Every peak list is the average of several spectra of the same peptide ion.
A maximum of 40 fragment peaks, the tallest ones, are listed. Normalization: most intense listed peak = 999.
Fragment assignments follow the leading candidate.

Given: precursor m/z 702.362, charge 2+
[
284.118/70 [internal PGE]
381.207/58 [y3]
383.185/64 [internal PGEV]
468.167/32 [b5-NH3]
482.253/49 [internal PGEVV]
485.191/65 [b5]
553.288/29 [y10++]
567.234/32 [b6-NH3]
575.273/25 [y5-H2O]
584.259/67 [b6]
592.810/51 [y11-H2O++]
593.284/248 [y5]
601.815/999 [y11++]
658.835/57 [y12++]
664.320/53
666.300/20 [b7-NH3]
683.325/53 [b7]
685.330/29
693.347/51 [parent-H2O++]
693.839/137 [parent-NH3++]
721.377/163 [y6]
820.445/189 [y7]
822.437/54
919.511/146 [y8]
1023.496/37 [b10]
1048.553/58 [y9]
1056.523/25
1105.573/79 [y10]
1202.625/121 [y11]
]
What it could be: {"SNPGEVVKPDSFK": 0.99}
Elemental formula: C62H98N16O21
Backbone bonds with an ion: 9 of 12
Residues the ladder does not order: P9-D10, S11-K13

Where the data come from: The biological material was derived from Zea mays. Fragmentation mode: CID.